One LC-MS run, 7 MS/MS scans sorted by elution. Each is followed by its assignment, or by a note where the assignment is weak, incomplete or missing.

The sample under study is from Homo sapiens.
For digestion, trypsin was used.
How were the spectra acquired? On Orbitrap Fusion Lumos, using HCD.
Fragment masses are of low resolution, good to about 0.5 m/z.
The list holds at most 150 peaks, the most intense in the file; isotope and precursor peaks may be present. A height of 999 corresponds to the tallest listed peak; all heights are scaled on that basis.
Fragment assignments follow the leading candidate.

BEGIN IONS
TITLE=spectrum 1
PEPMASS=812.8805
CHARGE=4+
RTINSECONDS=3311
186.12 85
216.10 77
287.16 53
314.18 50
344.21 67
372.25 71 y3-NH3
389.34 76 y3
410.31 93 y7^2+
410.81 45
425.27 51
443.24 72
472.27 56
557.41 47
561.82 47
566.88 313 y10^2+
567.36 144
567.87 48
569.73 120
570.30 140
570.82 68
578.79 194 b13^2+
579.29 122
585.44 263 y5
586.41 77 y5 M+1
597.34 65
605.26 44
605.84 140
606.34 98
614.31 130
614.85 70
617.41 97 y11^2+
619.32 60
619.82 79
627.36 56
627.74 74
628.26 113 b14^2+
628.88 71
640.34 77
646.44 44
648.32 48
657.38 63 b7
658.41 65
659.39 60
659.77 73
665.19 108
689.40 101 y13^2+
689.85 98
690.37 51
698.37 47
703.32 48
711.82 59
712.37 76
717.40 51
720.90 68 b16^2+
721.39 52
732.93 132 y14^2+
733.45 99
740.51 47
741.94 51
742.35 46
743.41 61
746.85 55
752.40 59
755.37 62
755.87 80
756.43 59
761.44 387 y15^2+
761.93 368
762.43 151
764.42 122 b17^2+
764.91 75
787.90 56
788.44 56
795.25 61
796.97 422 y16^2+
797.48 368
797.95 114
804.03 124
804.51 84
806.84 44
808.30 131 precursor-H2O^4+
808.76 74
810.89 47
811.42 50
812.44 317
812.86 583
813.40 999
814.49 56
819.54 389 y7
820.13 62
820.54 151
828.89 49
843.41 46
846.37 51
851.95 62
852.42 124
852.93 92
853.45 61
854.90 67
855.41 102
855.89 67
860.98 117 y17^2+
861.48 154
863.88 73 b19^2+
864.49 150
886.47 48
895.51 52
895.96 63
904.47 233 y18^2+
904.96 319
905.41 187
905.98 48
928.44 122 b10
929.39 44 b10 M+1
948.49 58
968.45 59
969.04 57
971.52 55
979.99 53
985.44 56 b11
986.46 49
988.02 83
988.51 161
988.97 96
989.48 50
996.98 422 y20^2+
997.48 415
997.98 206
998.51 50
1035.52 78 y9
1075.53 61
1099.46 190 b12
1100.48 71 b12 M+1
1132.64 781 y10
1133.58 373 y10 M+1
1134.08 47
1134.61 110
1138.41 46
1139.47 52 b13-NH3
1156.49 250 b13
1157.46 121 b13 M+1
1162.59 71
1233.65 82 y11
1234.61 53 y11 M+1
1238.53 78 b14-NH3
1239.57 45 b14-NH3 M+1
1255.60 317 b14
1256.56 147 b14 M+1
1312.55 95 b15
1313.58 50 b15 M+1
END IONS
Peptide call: GSGFGHNGVDGNGVGQSQAGSGSTPSEPHPVLEK via the M+1 peak (0.85)
Theoretical neutral mass: 3246.4926 Da | Share of listed intensity explained: 39% | Order taken from the database: G1-N7, G8-D10, G22-S23, S26-E27, P28-H29, P30-V31, L32-K34

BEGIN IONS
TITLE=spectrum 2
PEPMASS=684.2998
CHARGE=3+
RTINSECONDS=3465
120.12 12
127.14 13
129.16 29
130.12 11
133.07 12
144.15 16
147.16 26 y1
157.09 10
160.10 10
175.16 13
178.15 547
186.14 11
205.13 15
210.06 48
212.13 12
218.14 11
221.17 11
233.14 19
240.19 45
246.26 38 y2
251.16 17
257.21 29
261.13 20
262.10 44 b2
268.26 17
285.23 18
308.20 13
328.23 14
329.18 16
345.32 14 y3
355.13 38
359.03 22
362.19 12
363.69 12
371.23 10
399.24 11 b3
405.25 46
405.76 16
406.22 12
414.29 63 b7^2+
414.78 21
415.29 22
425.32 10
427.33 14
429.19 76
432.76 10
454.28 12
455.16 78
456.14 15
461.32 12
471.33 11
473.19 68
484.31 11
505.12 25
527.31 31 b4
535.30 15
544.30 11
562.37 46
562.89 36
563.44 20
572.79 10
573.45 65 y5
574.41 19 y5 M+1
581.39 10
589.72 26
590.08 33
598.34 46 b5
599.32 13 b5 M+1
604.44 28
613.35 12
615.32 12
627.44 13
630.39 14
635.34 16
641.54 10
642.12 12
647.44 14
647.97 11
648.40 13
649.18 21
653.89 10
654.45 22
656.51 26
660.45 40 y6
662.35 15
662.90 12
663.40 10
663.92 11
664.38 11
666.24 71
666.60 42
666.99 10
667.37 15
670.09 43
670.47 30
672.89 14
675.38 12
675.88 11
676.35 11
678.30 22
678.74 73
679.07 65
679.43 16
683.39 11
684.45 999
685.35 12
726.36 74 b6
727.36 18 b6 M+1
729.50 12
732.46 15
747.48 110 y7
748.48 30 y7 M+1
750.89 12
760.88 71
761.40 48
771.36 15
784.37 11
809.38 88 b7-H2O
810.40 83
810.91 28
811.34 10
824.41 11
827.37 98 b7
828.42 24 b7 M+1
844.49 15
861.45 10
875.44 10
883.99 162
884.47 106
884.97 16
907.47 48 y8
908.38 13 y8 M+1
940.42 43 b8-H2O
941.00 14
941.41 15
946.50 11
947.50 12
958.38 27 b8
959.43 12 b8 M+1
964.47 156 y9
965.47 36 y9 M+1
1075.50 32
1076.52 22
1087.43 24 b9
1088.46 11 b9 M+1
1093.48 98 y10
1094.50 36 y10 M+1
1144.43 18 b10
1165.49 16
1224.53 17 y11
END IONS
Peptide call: [Carbamyl]-AM[Oxidation]HQAQTMEGC[Carbamidomethyl]SSPMVVK (0.85)
Theoretical neutral mass: 2049.8740 Da | Error: +1.7 ppm | Share of listed intensity explained: 25% | Order taken from the database: A1-M2, P14-M15

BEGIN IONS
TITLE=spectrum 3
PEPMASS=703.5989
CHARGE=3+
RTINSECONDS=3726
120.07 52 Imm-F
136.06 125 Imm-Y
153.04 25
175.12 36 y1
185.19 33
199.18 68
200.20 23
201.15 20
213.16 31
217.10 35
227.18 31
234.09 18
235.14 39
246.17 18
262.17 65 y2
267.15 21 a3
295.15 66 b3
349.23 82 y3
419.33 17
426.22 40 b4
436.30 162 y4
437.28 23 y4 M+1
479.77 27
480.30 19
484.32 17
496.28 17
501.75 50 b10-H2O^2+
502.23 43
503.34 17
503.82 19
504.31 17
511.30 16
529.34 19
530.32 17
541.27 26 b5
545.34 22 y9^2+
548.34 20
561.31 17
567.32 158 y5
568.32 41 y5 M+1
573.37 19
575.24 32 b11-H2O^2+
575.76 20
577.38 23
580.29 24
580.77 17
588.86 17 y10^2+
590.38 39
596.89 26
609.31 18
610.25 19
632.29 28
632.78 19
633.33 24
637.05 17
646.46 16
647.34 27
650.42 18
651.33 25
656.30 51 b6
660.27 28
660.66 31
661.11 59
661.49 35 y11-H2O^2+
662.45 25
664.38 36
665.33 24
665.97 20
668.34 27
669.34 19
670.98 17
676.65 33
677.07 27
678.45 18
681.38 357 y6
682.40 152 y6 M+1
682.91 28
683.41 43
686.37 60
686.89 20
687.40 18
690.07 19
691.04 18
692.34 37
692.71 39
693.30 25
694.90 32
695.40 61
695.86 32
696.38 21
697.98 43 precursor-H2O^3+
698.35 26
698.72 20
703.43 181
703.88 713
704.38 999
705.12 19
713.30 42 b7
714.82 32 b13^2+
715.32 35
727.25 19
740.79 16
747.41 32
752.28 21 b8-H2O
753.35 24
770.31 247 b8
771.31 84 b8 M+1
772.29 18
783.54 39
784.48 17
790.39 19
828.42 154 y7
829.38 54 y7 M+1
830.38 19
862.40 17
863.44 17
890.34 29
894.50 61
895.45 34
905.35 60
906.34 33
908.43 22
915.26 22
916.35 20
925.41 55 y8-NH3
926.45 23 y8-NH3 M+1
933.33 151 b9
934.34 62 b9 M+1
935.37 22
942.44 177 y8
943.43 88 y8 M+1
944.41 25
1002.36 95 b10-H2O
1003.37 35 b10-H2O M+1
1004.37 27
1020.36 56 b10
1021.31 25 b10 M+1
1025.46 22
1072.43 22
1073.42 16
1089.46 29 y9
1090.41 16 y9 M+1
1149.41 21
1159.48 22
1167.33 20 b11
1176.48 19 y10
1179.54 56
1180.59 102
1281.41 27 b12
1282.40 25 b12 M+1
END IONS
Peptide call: [Carbamyl]-GGHMDDGGYSM[Oxidation]NFNMSSSR (0.45)

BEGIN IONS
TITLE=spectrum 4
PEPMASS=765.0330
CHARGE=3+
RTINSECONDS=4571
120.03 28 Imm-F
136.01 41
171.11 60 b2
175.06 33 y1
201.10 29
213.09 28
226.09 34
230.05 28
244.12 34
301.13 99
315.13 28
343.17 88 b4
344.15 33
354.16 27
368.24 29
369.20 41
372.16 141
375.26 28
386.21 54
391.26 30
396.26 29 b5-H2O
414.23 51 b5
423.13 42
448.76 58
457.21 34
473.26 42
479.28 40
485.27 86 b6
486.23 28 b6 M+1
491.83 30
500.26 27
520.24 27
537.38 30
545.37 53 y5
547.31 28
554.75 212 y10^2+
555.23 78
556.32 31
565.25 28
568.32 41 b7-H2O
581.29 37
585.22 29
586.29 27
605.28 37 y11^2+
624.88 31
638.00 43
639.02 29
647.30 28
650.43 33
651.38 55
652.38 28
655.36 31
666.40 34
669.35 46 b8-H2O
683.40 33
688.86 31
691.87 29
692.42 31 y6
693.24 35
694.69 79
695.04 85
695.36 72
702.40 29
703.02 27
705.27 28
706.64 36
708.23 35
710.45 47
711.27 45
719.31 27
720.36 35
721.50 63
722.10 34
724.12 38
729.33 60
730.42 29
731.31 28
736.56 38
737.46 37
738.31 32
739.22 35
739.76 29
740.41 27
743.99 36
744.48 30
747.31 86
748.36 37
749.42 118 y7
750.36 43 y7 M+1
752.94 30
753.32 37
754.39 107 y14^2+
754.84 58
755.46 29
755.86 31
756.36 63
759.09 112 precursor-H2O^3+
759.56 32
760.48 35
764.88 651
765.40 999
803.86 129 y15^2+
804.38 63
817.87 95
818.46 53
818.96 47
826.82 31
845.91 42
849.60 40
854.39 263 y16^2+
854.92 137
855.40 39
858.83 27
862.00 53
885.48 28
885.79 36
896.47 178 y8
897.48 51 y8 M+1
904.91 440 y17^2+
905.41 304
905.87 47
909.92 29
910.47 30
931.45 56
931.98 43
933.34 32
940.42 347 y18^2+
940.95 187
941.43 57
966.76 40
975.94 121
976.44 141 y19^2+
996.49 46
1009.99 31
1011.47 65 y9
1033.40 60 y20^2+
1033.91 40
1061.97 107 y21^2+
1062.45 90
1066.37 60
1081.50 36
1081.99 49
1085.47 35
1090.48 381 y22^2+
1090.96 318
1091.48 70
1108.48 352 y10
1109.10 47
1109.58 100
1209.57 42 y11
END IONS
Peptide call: IGGDAATTVN[Ammonia-loss]NSTPDFGFGGQKR (0.35); IGGDAATTVNN[Ammonia-loss]STPDFGFGGQKR (0.35)
The site of the modification is ambiguous.

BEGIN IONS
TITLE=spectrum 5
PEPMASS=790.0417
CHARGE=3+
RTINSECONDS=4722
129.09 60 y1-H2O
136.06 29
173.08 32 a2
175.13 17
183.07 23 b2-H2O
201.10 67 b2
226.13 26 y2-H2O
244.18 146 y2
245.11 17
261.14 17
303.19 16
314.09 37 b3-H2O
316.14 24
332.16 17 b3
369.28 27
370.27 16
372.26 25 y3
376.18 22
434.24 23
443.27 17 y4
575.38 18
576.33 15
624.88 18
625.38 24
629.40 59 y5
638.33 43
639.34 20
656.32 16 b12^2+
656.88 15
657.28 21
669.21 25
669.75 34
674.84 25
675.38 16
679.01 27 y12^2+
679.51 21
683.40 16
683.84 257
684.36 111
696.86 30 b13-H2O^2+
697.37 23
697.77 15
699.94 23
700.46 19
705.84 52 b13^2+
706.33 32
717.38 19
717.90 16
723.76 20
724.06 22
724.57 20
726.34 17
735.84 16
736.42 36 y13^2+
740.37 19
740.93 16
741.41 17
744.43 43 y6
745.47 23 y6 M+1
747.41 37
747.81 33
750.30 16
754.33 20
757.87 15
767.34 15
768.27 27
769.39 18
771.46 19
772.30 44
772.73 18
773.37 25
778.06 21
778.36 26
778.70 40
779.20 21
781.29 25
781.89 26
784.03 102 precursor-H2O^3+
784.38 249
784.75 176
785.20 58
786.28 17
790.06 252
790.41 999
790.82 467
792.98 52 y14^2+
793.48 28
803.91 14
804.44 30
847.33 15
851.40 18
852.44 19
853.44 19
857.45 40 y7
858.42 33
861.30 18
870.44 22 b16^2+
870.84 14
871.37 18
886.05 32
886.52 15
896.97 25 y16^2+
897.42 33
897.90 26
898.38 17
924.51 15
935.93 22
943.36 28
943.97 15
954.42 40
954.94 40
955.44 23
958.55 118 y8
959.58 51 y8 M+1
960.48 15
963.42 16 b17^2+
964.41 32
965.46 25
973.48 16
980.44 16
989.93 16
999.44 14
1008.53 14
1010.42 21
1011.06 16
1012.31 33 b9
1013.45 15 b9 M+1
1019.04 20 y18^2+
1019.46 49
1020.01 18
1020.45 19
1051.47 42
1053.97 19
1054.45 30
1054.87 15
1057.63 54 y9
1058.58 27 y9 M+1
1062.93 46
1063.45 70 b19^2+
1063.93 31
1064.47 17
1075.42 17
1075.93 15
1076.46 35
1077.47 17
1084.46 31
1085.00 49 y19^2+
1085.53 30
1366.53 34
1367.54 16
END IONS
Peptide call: EAMEDGEIDGNKVTLDWAKPK + a sodium ion in place of a proton (+21.982 Da) (site open) (0.90)

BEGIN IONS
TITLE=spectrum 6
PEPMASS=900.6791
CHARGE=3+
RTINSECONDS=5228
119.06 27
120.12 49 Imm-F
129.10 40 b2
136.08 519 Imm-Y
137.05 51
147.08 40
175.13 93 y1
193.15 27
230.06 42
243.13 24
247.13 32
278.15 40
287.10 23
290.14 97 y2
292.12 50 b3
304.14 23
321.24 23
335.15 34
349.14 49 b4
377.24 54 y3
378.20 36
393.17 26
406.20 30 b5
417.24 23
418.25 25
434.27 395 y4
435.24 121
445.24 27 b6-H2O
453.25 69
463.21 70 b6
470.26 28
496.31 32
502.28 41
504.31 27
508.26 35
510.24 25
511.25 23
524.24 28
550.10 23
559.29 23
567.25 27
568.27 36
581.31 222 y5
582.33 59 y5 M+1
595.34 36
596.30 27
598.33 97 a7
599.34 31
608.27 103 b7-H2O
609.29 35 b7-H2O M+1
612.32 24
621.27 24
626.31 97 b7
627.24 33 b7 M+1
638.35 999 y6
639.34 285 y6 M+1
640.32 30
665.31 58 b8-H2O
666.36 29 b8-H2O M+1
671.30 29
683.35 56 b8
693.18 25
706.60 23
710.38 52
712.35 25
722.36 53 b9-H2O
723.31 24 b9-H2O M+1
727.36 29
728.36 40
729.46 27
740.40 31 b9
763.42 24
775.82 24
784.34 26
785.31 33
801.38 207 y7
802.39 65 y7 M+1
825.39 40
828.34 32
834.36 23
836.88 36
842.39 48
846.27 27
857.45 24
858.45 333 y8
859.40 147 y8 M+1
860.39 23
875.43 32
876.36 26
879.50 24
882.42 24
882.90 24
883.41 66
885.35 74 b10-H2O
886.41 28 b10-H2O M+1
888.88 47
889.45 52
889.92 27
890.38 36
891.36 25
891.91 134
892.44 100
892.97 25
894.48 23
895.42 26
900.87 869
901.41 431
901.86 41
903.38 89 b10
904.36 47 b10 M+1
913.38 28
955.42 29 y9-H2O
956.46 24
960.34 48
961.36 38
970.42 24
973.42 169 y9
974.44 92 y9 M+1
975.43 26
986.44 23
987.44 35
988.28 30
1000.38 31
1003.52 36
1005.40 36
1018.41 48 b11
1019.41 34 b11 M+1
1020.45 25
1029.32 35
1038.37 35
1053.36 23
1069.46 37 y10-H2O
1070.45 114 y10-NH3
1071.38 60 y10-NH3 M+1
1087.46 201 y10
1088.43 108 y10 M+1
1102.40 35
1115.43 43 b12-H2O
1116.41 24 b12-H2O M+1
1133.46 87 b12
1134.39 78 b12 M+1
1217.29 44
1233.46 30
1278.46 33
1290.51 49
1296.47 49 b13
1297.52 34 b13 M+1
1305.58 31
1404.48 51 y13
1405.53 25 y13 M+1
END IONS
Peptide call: GAYGGGYGGYDDYN[Ammonia-loss]GYNDGYGFGSDR (0.45); GAYGGGYGGYDDYNGYN[Ammonia-loss]DGYGFGSDR (0.15)
The site of the modification is ambiguous.

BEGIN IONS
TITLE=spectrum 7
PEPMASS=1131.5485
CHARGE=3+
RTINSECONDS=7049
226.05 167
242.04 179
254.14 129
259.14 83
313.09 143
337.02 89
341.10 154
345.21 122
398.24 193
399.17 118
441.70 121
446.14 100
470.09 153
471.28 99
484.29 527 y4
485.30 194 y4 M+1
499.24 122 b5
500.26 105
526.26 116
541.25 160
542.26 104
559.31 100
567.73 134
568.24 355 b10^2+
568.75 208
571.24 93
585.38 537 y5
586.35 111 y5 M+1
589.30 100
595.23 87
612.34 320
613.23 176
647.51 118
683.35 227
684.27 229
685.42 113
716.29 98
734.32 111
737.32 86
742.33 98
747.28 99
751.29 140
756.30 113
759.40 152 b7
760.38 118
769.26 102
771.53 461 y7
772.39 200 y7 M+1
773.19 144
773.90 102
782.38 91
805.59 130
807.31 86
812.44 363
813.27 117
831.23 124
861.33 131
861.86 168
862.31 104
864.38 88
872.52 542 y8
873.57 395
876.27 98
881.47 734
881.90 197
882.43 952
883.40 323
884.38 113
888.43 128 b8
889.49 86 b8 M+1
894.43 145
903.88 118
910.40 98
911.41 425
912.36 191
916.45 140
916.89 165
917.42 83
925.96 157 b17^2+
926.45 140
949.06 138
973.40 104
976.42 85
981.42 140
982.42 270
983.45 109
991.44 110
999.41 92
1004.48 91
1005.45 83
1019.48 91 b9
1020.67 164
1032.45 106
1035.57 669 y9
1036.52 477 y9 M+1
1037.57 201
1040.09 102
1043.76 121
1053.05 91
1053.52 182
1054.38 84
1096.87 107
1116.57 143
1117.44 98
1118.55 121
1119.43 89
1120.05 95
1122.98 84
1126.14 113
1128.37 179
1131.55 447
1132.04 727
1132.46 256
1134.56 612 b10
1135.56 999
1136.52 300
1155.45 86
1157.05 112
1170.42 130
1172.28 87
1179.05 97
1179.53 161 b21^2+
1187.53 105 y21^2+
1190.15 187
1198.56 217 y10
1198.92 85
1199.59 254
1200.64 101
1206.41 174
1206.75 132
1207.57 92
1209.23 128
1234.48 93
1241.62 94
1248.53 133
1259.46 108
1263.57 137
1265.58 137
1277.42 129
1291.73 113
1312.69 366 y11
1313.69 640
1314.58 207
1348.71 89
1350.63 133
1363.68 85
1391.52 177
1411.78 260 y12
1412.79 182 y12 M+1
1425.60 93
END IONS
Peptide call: GKNQAFIEMN[Deamidated]TEEAANTMVNYYTSVTPVLR (0.80); GKN[Deamidated]QAFIEMNTEEAANTMVNYYTSVTPVLR (0.05)
The site of the modification is ambiguous.